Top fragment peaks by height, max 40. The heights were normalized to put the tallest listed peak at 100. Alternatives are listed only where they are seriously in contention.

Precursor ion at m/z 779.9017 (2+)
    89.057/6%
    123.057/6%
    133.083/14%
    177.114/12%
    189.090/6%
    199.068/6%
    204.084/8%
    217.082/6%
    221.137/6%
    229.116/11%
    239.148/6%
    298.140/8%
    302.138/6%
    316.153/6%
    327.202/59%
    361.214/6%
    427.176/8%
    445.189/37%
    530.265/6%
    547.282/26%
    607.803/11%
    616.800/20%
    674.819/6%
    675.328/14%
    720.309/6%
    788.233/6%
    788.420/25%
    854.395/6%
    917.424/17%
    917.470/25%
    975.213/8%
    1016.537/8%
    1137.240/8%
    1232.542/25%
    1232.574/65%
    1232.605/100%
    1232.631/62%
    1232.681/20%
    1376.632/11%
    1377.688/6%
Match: TPKDTVEIQGEVDK
Confidence: 99%
Competing matches: none
Modified residues: none | Monoisotopic mass: 1557.7886 Da | Mass error: +0.1 ppm | Explained intensity: 46% | Backbone bonds with an ion: 7 of 13 | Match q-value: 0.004 | Source protein: Protein YgiW (ygiW, P0ADU6) | Species: Escherichia coli | Termini: one end was not made by the enzyme | Residues the ladder does not order: T1-K3, D4-T5, G10-E11, V12-K14
What each peak is: 189.090 internal DT-CO, 217.082 internal DT, 298.140 internal DTV-H2O, 316.153 internal DTV, 327.202 b3, 361.214 y3, 547.282 y5, 607.803 y11-H2O²⁺, 616.800 y11²⁺, 675.328 y6, 788.420 y7, 917.470 y8, 1016.537 y9, 1232.605 y11

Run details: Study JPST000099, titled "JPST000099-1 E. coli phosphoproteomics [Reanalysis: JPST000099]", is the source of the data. Organism: Escherichia coli. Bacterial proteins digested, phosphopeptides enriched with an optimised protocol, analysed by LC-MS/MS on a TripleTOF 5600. Recorded for this sample: extract: phosphopeptide enrichment. Digestion was done with trypsin. MS instrument: TripleTOF 5600.